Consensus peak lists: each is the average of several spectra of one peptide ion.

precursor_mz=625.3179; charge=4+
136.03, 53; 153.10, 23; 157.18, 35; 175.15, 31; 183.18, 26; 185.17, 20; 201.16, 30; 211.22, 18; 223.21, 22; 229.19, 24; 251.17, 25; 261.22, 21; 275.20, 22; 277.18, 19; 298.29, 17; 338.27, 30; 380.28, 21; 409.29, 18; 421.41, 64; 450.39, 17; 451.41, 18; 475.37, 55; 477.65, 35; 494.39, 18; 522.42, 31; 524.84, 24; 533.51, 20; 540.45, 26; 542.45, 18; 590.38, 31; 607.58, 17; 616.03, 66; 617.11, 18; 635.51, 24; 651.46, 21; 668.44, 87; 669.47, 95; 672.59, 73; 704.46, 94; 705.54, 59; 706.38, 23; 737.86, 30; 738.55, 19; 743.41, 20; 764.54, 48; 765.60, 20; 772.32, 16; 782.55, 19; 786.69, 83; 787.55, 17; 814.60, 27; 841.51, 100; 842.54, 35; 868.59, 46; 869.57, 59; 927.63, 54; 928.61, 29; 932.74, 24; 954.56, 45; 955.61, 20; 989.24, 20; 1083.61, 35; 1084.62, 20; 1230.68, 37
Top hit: LASLHIEYPMLFELHNDATQR (very strong, 99%)
Molecular formula: C112H172N30O33S; Monoisotopic mass: 2497.2424 Da; Matched intensity: 57%; Cleavages seen: 16 of 20; Order taken from the database: L1-A2, L4-H5, A18-Q20
Peak annotations:
136.03, 53 immonium Y; 153.10, 23 ?; 157.18, 35 a2+ or y1-H2O+; 175.15, 31 y1+; 183.18, 26 ?; 185.17, 20 b2+; 201.16, 30 ?; 211.22, 18 ?; 223.21, 22 ?; 229.19, 24 ?; 251.17, 25 ?; 261.22, 21 ?; 275.20, 22 ?; 277.18, 19 ?; 298.29, 17 ?; 338.27, 30 ?; 380.28, 21 ?; 409.29, 18 ?; 421.41, 64 y7++; 450.39, 17 ?; 451.41, 18 ?; 475.37, 55 y4+; 477.65, 35 ?; 494.39, 18 a5+; 522.42, 31 b5+; 524.84, 24 y13+++; 533.51, 20 ?; 540.45, 26 ?; 542.45, 18 y9++; 590.38, 31 y5+; 607.58, 17 ?; 616.03, 66 y10++; 617.11, 18 ?; 635.51, 24 b6+; 651.46, 21 ?; 668.44, 87 ?; 669.47, 95 ?; 672.59, 73 y11++; 704.46, 94 y6+; 705.54, 59 ?; 706.38, 23 ?; 737.86, 30 y12++; 738.55, 19 ?; 743.41, 20 y18+++; 764.54, 48 b7+; 765.60, 20 b7+ M+1; 772.32, 16 ?; 782.55, 19 ?; 786.69, 83 y13++; 787.55, 17 ?; 814.60, 27 ?; 841.51, 100 y7+; 842.54, 35 y7+ M+1; 868.59, 46 ?; 869.57, 59 ?; 927.63, 54 b8+; 928.61, 29 b8+ M+1; 932.74, 24 y15++; 954.56, 45 y8+; 955.61, 20 y8+ M+1; 989.24, 20 y16++; 1083.61, 35 y9+; 1084.62, 20 y9+ M+1; 1230.68, 37 y10+

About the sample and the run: The specimen is from Zea mays. Note that fragmentation was by HCD. Expect fragment mass errors of up to 0.5 m/z.